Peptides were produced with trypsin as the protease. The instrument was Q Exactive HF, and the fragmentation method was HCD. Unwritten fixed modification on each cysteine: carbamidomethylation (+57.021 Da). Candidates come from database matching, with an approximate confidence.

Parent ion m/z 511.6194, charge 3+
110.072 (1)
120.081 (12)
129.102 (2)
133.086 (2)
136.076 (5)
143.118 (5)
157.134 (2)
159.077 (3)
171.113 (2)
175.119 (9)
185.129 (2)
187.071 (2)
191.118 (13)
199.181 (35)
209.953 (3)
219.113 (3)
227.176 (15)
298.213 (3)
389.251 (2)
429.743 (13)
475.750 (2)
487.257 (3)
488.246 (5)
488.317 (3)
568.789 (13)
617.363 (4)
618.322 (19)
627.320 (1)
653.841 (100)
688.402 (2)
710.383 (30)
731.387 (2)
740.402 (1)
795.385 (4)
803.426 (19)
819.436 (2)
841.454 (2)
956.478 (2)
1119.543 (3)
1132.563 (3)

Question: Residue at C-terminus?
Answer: R, arginine.

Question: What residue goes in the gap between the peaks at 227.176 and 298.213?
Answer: The spacing comes out at 71.037. That corresponds to alanine (A), residue mass 71.037.

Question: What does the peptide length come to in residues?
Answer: The peptide has 13 residues.

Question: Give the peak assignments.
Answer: Imm-Y at 136.076; internal-AV-CO at 143.118; internal-LA-CO at 157.134; internal-AV at 171.113; y1 at 175.119; internal-LA at 185.129; a2 at 199.181; b2 at 227.176; b3 at 298.213; y7++ at 429.743; y8++ at 487.257; y4 at 488.246; y9++ at 568.789; y10++ at 618.322; y5-NH3 at 627.320; y11++ at 653.841; y12++ at 710.383; y6-NH3 at 740.402; y7-NH3 at 841.454; y8-NH3 at 956.478; y9-NH3 at 1119.543

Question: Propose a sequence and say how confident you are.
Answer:
#1 ILAVYDTLRPSER - 0.99

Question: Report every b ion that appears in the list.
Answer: b2 and b3.

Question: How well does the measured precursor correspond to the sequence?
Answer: Against the calculated m/z of 511.6192, the error is +0.3 ppm.

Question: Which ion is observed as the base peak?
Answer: The identity of the m/z 653.841 peak is y11++: the last 11 residues (AVYDTLRPSER), charge 2+.

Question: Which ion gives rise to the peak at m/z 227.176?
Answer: The peak at m/z 227.176 is b2: the first 2 residues (IL), charge 1+.